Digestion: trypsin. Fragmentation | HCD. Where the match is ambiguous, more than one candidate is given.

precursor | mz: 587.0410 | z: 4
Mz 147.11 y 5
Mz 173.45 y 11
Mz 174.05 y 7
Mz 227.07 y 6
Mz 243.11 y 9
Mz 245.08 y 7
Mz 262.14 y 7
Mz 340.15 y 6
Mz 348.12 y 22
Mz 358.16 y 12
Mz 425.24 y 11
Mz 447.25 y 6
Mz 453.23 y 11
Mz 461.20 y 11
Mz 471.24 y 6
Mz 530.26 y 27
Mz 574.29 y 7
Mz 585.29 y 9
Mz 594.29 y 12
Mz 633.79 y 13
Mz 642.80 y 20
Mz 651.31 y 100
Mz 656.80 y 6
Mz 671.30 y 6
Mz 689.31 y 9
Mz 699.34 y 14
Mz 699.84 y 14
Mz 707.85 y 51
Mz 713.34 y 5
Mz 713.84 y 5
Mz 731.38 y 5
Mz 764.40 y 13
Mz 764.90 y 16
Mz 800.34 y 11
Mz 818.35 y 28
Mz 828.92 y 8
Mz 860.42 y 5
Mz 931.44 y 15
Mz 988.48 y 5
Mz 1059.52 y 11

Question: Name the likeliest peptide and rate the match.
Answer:
  EDLIW[Dioxidation]ELLNQAQEHFGKDK, 90%

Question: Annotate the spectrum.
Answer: y(1) at 147.11 | y(2) at 262.14 | y(4) at 447.25 | y(6) at 731.38 | y(7) at 860.42 | y(8) at 988.48 | y(9) at 1059.52 | y(9)^2 at 530.26 | y(10)^2 at 594.29 | y(11)^2 at 651.31 | y(12)^2 at 707.85 | y(13)^2 at 764.40 | y(14)^2 at 828.92 | b(2) at 245.08 | b(3) at 358.16 | b(4) at 471.24 | b(5) at 689.31 | b(6) at 818.35 | b(7) at 931.44 | y(10)-18^2 at 585.29 | y(11)-17^2 at 642.80 | y(12)-17^2 at 699.34 | b(2)-18 at 227.07 | b(3)-18 at 340.15 | b(4)-18 at 453.23 | b(5)-18 at 671.30 | b(6)-18 at 800.34 | internal-NQ at 243.11 | internal-W[Dioxidation]E at 348.12 | internal-IW[Dioxidation]E at 461.20 | internal-LIW[Dioxidation]E at 574.29 | y(12)-17^2 isotope at 699.84 | y(13)^2 isotope at 764.90

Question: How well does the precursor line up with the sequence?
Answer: The error is +0.6 ppm relative to the theoretical m/z of 587.0407.

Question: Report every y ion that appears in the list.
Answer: y1, y2, y4, y6, y7, y8, y9, y10, y11, y12, y13 and y14.

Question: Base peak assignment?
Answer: m/z 651.31 corresponds to y(11)^2, i.e. the last 11 residues (NQAQEHFGKDK), charge 2+.